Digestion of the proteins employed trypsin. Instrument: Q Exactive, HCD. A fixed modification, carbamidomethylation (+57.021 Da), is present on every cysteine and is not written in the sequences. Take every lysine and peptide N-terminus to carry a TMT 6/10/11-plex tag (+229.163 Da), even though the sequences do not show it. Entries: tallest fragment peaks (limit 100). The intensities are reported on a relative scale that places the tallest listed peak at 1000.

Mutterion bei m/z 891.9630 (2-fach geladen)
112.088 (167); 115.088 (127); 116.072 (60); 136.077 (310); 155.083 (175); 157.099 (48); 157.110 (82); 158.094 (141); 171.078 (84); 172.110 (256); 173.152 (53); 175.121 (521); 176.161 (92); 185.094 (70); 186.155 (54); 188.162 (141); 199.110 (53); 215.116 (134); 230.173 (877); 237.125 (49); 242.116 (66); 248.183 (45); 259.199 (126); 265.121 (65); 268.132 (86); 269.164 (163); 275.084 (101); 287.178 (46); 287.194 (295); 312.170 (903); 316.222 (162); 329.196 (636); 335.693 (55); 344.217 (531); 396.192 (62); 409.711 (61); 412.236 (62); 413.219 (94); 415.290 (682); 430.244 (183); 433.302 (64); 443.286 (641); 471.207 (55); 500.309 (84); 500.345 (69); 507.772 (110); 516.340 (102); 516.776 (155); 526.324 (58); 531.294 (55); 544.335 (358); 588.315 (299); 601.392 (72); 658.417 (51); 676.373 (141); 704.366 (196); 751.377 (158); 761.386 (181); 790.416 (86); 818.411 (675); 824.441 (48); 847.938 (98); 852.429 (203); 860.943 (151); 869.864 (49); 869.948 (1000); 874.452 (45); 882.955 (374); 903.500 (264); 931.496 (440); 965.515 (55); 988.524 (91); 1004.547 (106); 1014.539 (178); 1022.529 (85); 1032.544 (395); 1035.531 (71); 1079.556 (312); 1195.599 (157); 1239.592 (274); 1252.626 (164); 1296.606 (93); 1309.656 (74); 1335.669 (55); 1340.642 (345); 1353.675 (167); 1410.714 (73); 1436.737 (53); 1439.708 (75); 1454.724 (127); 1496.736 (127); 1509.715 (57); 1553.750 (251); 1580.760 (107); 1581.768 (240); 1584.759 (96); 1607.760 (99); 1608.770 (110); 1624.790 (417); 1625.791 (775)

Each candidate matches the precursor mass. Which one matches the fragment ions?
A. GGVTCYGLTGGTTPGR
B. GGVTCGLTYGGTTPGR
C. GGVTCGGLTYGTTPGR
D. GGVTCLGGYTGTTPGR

C: GGVTCGGLTYGTTPGR.

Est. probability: 99%
Assignments:
- 175.121: y1
- 329.196: y3
- 430.244: y4
- 531.294: y5
- 588.315: y6
- 751.377: y7
- 852.429: y8
- 965.515: y9
- 1022.529: y10
- 1079.556: y11
- 1239.592: y12
- 1340.642: y13
- 1439.708: y14
- 1496.736: y15
- 287.194: b1
- 344.217: b2
- 443.286: b3
- 544.335: b4
- 704.366: b5
- 761.386: b6
- 818.411: b7
- 931.496: b8
- 1032.544: b9
- 1195.599: b10
- 1252.626: b11
- 1353.675: b12
- 1454.724: b13
- 157.110: y1-H2O
- 158.094: y1-NH3
- 215.116: y2-NH3
- 312.170: y3-NH3
- 412.236: y4-H2O
- 413.219: y4-NH3
- 526.324: b4-H2O
- 1014.539: b9-H2O
- 1335.669: b12-H2O
- 259.199: a1
- 316.222: a2
- 415.290: a3
- 516.340: a4
- 676.373: a5
- 790.416: a7
- 903.500: a8
- 1004.547: a9
- 882.955: p-H2O(2+)
- 155.083: internal-PG
- 157.099: internal-GV
- 199.110: internal-TP
- 237.125: internal-TY-CO
- 265.121: internal-TY
- 275.084: internal-CGG
- 112.088: Imm-R-NH3
- 136.077: Imm-Y
- 230.173: cleaved tag